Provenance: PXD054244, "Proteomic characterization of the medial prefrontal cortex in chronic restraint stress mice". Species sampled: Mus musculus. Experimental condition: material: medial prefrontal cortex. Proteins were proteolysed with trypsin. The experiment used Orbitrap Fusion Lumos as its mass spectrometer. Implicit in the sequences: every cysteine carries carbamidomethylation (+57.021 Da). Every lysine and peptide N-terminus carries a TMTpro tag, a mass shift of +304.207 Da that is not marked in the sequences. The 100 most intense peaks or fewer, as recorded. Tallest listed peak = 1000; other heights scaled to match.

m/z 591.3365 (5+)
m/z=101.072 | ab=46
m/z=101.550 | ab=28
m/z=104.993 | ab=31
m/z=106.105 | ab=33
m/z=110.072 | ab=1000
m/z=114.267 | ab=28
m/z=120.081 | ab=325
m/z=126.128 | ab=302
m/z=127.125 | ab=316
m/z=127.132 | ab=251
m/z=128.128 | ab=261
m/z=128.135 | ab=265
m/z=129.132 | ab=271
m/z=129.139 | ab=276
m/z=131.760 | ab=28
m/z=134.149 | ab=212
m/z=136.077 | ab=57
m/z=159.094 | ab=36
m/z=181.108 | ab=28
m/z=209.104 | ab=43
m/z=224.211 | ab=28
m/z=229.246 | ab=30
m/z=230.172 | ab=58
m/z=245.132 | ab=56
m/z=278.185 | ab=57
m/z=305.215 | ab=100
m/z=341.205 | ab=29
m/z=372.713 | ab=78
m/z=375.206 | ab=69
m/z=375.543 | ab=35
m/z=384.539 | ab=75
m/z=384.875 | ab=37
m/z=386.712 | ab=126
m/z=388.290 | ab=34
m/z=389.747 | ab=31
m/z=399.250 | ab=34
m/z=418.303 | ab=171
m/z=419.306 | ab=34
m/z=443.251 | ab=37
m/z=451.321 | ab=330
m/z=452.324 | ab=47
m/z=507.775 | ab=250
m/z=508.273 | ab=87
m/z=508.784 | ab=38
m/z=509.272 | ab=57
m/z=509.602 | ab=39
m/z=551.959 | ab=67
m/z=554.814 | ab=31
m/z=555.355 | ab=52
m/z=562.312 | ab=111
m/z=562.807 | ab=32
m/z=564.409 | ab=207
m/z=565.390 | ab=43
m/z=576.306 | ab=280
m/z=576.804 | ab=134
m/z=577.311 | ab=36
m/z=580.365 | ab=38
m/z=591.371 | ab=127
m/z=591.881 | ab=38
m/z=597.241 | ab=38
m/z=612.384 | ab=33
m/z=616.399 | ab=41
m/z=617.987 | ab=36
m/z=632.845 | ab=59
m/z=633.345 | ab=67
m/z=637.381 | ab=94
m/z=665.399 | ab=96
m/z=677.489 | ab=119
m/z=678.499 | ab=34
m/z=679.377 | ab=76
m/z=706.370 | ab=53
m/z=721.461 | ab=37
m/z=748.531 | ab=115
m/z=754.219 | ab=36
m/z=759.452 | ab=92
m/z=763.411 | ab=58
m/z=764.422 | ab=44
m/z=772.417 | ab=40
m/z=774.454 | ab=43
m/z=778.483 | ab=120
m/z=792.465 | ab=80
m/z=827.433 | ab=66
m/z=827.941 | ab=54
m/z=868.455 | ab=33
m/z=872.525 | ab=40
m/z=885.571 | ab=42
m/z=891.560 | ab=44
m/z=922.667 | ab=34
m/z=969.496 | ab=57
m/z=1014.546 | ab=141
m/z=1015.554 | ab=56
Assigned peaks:
| m/z | ion |
|---|---|
| 451.321 | y1 |
| 564.409 | y2 |
| 677.489 | y3 |
| 748.531 | y4 |
| 418.303 | b1 |
| 555.355 | b2 |
| 278.185 | b2++ |
| 612.384 | b3 |
| 772.417 | b4 |
| 386.712 | b4++ |
| 443.251 | b5++ |
| 1014.546 | b6 |
| 507.775 | b6++ |
| 576.306 | b7++ |
| 384.539 | b7+++ |
| 632.845 | b8++ |
| 763.411 | b10++ |
| 827.433 | b11++ |
| 551.959 | b11+++ |
| 868.455 | b12-NH3++ |
| 969.496 | b14-NH3++ |
| 181.108 | internal HA-CO |
| 209.104 | internal HA |
| 375.206 | internal LFN |
| 101.072 | immonium Q |
| 110.072 | immonium H |
| 120.081 | immonium F |
| 305.215 | whole tag |
| 126.128 | reporter |
| 127.125 | reporter |
| 127.132 | reporter |
| 128.128 | reporter |
| 128.135 | reporter |
| 129.132 | reporter |
| 129.139 | reporter |
| 134.149 | reporter |
| 384.875 | b7+++ 13C |
| 419.306 | b1 13C |
| 452.324 | y1 13C |
| 508.273 | b6++ 13C |
| 576.804 | b7++ 13C |
| 633.345 | b8++ 13C |
| 827.941 | b11++ 13C |
| 1015.554 | b6 13C |
Interpretation: LHGCLEHLFNQVDSIHALLK (confidence 0.99)
Mods: only the fixed ones
Calculated monoisotopic mass: 2951.6301 Da
Mass error: +5.4 ppm
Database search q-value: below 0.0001
Protein's organism: Mus musculus
Residues whose order the peaks leave open: F9-N10, V12-H16